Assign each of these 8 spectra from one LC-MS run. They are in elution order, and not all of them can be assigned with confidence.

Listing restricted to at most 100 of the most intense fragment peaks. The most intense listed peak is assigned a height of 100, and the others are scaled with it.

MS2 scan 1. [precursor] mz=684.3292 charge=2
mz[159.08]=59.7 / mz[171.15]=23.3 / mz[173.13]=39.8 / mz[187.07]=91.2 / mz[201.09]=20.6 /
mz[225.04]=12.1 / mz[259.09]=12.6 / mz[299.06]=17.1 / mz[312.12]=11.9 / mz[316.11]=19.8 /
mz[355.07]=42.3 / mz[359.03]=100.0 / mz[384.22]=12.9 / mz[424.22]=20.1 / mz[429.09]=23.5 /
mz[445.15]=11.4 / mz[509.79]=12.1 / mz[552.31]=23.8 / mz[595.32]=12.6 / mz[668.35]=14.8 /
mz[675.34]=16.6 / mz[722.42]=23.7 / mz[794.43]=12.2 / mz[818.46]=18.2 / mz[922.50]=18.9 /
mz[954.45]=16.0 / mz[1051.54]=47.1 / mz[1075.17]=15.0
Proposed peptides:
1. DAEEAEGIKNYK with an M+1 precursor (prob. 99%)
Species: Salmo salar
Peak labels:
y3 424.22
y4 552.31
y6 722.42
y8 922.50
y9 1051.54
b2 187.07
b3 316.11
b4 445.15
a2 159.08
internal AE 201.09
internal EE 259.09

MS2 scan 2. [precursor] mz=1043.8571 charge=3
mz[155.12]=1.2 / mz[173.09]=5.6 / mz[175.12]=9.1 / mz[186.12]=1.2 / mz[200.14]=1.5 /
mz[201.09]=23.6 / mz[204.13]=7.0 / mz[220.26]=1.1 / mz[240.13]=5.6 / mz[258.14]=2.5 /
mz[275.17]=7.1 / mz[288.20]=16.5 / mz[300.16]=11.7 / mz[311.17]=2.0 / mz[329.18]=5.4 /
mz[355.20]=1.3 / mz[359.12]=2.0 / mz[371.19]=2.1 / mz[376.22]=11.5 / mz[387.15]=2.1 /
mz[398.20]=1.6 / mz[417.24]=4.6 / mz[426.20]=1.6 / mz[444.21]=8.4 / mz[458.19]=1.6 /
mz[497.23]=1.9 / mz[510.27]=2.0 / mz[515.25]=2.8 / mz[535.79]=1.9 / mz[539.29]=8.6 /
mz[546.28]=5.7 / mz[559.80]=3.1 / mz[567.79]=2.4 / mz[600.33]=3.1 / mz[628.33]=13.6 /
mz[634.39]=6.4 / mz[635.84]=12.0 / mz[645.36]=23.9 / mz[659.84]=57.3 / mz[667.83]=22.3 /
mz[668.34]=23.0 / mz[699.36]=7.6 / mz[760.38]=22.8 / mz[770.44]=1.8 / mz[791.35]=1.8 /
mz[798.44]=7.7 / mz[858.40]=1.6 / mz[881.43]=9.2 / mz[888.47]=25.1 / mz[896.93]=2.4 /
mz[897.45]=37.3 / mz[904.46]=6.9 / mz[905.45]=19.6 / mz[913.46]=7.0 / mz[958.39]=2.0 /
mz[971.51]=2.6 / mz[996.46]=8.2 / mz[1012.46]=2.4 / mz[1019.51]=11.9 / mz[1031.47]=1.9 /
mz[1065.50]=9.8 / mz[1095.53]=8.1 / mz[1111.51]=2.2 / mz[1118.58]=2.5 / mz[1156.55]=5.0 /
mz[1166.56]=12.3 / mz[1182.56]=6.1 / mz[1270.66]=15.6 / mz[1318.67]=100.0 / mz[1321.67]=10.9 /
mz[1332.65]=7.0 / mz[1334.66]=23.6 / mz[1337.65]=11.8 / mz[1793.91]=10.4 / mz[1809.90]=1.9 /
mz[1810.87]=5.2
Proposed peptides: no reliable match

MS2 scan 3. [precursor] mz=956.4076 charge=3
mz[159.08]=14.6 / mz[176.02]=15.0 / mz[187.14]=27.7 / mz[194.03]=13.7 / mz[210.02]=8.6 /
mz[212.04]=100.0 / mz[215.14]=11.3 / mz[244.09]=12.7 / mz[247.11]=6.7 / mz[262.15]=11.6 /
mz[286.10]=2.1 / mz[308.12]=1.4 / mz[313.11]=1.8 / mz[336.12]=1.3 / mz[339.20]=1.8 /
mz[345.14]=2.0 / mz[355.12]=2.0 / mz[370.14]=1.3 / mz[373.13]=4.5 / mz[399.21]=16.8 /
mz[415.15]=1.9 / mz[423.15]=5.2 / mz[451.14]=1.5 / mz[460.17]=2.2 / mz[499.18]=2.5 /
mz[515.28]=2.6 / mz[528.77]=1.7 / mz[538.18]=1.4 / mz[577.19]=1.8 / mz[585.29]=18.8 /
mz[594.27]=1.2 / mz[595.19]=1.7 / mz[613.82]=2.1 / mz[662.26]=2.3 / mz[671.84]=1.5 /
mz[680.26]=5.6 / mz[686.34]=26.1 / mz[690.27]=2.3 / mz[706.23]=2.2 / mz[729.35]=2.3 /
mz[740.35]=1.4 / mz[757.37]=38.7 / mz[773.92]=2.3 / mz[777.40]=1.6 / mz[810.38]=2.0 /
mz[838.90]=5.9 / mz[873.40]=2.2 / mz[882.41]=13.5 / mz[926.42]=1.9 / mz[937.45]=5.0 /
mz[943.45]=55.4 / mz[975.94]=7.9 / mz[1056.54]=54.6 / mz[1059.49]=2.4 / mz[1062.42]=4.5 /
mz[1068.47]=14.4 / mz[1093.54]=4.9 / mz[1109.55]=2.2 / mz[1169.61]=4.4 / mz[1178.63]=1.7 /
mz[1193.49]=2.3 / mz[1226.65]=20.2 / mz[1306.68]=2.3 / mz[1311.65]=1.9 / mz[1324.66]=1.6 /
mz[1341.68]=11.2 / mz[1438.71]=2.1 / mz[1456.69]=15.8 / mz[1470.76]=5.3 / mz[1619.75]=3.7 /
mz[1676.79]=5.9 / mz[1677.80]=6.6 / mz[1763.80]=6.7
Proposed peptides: unidentified

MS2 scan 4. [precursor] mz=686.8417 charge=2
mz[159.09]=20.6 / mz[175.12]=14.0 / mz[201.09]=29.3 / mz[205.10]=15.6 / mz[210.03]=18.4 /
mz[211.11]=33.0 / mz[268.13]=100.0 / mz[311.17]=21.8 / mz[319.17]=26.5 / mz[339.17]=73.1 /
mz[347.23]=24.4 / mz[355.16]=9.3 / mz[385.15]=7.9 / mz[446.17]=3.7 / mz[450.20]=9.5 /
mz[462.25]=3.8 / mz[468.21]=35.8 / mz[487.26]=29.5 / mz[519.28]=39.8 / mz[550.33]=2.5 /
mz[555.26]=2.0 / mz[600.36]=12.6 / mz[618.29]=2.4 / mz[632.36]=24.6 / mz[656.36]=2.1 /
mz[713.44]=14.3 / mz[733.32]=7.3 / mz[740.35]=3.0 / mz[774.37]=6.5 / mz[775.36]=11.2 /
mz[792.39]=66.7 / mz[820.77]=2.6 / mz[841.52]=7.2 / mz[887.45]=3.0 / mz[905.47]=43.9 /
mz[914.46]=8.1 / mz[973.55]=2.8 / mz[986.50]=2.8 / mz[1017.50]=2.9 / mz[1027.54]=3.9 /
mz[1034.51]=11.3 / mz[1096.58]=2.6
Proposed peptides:
1. LN[Ammonia-loss]GAEIC[Carbamidomethyl]IGDSLK (prob. 75%)
Peak labels:
y3 347.23
y4 462.25
y5 519.28
y6 632.36
y7 792.39
y8 905.47
y9 1034.51
b2 211.11
b3 268.13
b4 339.17
b5 468.21
y7-H2O 774.37
y7-NH3 775.36
b5-H2O 450.20
a4 311.17
internal AE 201.09
internal C[Carbamidomethyl]IGD 446.17

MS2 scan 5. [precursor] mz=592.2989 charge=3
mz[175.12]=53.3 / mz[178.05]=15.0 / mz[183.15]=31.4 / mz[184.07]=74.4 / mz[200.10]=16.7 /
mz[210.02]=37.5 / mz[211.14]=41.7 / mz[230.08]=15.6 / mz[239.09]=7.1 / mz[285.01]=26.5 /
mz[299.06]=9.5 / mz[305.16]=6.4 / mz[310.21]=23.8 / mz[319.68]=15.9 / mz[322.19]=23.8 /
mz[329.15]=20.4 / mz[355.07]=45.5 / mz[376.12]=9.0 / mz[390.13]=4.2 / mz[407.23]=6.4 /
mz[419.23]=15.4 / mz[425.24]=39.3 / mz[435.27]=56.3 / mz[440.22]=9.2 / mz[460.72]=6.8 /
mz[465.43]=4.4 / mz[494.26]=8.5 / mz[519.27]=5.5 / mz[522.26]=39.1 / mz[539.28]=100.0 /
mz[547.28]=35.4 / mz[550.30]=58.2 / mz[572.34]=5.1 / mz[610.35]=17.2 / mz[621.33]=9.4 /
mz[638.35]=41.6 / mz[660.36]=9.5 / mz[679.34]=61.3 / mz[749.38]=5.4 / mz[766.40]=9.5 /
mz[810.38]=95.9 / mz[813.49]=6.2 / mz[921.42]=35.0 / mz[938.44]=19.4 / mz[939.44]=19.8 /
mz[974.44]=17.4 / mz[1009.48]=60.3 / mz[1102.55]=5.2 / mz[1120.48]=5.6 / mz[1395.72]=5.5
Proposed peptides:
1. PLVDNVQAQMEDLFR (prob. 99%)
Species: Salmo salar
Peak labels:
y1 175.12
y2 322.19
y3 435.27
y4 550.30
y5 679.34
y6 810.38
y7 938.44
y8 1009.48
b2 211.14
b3 310.21
b4 425.24
b5 539.28
b6 638.35
b7 766.40
y2-NH3 305.16
y7-NH3 921.42
y7-H2O²⁺ 460.72
b4-H2O 407.23
b5-NH3 522.26
b6-NH3 621.33
b7-NH3 749.38
a2 183.15
a6 610.35
internal QA 200.10
internal DN 230.08
internal VDN 329.15
internal MED 376.12
y7 M+1 939.44

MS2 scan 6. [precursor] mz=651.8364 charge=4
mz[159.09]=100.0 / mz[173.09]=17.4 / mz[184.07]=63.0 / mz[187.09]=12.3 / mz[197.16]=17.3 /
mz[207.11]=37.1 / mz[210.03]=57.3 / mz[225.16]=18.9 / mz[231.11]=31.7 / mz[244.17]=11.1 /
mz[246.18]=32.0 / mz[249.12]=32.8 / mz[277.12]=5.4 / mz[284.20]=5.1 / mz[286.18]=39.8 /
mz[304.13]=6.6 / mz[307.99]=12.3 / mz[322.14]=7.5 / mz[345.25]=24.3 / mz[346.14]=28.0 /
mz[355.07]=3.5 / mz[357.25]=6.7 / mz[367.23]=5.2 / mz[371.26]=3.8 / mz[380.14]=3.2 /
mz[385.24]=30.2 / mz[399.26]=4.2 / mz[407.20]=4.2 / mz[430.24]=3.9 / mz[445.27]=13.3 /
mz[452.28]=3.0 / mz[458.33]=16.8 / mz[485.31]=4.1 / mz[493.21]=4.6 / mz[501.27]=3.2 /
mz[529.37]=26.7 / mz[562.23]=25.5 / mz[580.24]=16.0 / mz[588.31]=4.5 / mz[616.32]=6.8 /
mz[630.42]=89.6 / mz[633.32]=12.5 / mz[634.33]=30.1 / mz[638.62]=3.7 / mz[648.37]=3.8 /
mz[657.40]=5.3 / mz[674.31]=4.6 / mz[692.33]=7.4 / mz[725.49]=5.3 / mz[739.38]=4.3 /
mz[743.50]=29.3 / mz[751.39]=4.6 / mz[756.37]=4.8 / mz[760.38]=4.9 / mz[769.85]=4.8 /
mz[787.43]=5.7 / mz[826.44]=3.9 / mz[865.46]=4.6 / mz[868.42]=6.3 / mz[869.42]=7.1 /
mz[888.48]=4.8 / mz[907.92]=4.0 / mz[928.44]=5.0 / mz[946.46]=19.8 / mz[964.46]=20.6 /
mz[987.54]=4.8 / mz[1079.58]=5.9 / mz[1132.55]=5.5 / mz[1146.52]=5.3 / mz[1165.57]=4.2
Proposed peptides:
1. EFSFSMWKDKEASTWLTALVVK with an M+1 precursor (prob. 90%)
Species: Salmo salar
Peak labels:
y2 246.18
y3 345.25
y4 458.33
y5 529.37
y6 630.42
y7 743.50
b2 277.12
b17³⁺ 692.33
y7-H2O 725.49
b3-H2O 346.14
b4-H2O 493.21
b5-H2O 580.24
a2 249.12
internal ALV 284.20
internal LTA 286.18
internal SFS-H2O 304.13
internal SFS 322.14
internal TALV 385.24
internal LTAL 399.26
internal KDKE 501.27
W immonium 159.09

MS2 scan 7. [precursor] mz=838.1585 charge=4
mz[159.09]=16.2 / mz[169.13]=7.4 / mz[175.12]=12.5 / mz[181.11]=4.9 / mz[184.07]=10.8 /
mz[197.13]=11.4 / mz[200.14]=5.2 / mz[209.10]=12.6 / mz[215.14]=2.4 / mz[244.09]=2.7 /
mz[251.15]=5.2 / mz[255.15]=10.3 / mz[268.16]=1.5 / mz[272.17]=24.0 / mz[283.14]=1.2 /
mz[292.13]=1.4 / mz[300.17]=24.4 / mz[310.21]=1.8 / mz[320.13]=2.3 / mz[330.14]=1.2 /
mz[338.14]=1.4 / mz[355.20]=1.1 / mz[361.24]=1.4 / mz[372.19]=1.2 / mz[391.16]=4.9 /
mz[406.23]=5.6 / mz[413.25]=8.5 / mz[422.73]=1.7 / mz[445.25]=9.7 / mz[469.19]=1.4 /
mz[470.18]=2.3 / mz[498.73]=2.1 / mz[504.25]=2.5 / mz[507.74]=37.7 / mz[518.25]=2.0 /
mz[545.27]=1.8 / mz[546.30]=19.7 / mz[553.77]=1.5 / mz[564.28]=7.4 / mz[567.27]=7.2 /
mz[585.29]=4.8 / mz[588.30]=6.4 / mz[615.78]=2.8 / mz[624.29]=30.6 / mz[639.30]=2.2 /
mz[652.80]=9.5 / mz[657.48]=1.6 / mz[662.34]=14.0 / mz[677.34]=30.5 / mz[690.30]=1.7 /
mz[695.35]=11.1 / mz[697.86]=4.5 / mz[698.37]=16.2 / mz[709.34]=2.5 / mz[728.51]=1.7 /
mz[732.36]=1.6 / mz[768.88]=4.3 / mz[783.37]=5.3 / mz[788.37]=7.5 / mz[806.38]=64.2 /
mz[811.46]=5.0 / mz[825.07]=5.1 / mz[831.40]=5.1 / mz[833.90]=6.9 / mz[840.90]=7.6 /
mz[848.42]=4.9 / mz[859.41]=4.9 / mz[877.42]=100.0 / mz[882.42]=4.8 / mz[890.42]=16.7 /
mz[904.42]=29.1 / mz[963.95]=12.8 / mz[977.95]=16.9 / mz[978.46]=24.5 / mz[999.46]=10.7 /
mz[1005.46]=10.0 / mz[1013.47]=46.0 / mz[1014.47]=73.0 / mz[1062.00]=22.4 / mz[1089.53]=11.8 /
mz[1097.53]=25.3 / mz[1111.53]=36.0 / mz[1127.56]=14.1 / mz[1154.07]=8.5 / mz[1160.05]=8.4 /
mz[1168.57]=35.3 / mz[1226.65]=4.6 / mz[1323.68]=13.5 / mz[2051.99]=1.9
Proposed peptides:
1. LWSEEFGFTVTIDNQANVALMMTKHHGNR with an M+3 precursor (prob. 25%)
Peak labels:
y1 175.12
y9 1111.53
y12²⁺ 697.86
b2 300.17
b18 2051.99
a2 272.17
W immonium 159.09

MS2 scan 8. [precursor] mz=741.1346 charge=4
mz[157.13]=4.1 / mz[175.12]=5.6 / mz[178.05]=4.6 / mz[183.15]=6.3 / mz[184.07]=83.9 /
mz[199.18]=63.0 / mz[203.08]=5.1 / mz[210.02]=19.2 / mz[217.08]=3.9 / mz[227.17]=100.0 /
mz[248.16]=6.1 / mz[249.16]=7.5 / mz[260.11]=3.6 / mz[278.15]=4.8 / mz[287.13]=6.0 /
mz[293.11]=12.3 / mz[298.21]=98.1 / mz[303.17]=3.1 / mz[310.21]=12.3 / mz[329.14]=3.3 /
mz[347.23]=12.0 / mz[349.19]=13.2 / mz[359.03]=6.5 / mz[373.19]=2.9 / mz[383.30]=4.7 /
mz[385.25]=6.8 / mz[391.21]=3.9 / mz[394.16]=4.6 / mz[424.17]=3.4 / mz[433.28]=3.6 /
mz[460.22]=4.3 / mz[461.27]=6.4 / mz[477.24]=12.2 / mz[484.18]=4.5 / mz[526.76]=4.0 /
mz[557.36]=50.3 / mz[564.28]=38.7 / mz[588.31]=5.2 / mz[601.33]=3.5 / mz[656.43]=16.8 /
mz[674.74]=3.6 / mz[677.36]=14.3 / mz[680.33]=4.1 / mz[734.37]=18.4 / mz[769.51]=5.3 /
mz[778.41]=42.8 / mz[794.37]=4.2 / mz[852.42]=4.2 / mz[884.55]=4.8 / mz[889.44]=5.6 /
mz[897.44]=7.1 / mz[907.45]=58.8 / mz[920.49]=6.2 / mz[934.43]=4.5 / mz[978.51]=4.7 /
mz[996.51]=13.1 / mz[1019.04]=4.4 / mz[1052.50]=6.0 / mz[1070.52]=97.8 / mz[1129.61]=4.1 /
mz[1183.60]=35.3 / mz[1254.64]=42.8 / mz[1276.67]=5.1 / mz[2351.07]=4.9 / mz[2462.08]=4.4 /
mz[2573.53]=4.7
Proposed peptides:
1. DKYLDVYVFGVGSEIFDEDIVPLVTK with an M+1 precursor (prob. 90%)
Species: Salmo salar
Peak labels:
y2 248.16
y3 347.23
y5 557.36
y6 656.43
y7 769.51
y8 884.55
b6 734.37
b7 897.44
b8 996.51
b8-H2O 978.51

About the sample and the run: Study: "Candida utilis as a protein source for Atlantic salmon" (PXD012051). Organism of origin: Salmo salar. Enzymatic digestion was performed using trypsin. Recorded on Q Exactive.